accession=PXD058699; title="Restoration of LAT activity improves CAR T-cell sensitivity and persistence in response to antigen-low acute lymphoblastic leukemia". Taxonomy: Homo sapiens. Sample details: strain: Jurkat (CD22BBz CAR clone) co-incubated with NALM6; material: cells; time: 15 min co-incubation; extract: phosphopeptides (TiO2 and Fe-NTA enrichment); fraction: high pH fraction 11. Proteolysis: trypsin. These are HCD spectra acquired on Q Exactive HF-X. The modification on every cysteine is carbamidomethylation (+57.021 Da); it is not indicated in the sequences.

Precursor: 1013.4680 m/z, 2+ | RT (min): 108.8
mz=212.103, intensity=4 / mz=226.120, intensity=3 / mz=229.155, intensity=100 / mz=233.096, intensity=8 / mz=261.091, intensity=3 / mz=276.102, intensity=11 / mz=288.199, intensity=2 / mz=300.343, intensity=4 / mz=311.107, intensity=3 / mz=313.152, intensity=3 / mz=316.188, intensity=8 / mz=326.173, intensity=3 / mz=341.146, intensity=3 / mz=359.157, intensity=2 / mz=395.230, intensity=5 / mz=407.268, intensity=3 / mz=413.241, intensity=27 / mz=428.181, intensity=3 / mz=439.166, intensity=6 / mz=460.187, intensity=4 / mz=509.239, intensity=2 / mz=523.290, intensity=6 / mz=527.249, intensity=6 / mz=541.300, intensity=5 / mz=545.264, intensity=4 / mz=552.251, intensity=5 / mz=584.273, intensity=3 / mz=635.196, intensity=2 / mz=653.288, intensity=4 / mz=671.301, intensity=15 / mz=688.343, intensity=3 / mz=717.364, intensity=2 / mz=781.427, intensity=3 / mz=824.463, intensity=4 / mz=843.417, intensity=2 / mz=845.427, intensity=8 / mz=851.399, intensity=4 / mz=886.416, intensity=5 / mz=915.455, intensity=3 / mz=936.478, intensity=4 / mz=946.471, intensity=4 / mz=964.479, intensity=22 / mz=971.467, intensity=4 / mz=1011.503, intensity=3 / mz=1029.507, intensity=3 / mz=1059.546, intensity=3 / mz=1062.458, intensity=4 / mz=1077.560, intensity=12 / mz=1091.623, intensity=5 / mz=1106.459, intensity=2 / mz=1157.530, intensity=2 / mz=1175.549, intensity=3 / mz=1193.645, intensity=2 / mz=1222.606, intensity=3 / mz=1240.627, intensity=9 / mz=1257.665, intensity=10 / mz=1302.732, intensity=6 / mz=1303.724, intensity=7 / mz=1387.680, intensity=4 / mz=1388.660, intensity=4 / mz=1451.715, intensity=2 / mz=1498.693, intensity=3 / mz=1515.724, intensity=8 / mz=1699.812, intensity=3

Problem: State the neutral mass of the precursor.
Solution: Result 2024.921 Da; calc: (m/z − 1.00728) × 2.

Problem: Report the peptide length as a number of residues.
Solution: 19 residues in total.

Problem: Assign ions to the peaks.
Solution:
mz,ion
226.120,internal QP
229.155,y2
276.102,internal M[+15.9949]Q
311.107,internal YM[+15.9949]
313.152,internal QPS
316.188,y3
341.146,b4-H2O
359.157,b4
395.230,y4-H2O
407.268,internal PPVL
413.241,y4
428.181,b5-H2O
439.166,internal YM[+15.9949]Q
460.187,internal M[+15.9949]QPS
523.290,y5-H2O
527.249,b6-H2O
541.300,y5
545.264,b6
552.251,internal LYM[+15.9949]Q
584.273,b7-H2O
671.301,b8-H3PO4
688.343,y6
717.364,internal PPVLYM[+15.9949]
851.399,y7
946.471,y8-H2O
964.479,y8
1062.458,b11
1077.560,b12-H3PO4
1157.530,b12-H2O
1175.549,b12
1240.627,b13-H3PO4
1257.665,y11
1387.680,b14-H3PO4
1515.724,b15-H3PO4
1699.812,b17-H3PO4

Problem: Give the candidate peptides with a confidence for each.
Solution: SPSSSVGS[+79.9663]PPVLYM[+15.9949]QPSPL
ID confidence: very likely